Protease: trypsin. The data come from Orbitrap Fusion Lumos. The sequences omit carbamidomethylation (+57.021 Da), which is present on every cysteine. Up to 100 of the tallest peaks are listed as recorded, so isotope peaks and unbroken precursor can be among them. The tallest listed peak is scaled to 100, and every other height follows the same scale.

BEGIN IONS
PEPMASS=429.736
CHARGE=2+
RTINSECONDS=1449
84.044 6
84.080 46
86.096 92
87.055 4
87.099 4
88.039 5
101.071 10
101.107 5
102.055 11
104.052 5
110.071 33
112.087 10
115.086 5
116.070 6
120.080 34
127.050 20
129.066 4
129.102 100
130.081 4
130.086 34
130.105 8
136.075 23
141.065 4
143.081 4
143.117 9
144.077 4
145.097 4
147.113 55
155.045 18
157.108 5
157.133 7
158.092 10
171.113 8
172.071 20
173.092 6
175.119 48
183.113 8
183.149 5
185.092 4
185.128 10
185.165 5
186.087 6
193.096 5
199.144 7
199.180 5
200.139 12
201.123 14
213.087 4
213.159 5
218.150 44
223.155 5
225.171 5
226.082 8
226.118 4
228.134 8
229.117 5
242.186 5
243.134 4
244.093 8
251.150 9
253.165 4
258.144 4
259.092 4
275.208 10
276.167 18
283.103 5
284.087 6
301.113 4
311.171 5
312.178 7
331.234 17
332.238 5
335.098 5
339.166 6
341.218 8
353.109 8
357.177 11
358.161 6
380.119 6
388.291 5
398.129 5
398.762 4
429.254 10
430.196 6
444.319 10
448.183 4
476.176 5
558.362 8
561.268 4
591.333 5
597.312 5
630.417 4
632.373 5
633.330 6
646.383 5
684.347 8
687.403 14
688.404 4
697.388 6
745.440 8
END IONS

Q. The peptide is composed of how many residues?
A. The peptide is 8 residues long.

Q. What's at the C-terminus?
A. Lysine, written K.

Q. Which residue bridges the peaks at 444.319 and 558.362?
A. Delta = 114.043; match: asparagine (N) (residue mass 114.043).

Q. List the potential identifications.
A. GNENLLAK
Chance of being right: 99%

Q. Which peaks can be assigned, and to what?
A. y1-18 129.102 | immonium L/I 86.096 | y1 147.113 | immonium K-17 84.080 | y2 218.150 | y1-17 130.086 | b2 172.071 | b2-17 155.045 | y3 331.234 | y2-17 201.123 | y6 687.403 | y2-18 200.139 | ENL internal 357.177 | immonium E 102.055 | y4 444.319 | y1-18 iso1 130.105 | y5 558.362 | NLL internal 341.218 | immonium E-18 84.044 | b3-17 284.087 | ENL-18 internal 339.166 | b4-17 398.129 | b3-18 283.103 | immonium K 101.107 | y3 iso1 332.238 | a2 144.077 | immonium N 87.055 | b3 301.113 | immonium L/I iso1 87.099 | y6 iso1 688.404

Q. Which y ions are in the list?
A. y1, y2, y3, y4, y5 and y6.

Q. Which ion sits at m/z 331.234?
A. Identity of m/z 331.234: y3 - the last 3 residues (LAK), charge 1+.

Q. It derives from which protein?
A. Magnesium transporter CorA (CTI16_01820, A0A3R8N5C1), residues 187 to 194 (other genes whose proteins hold it: 4).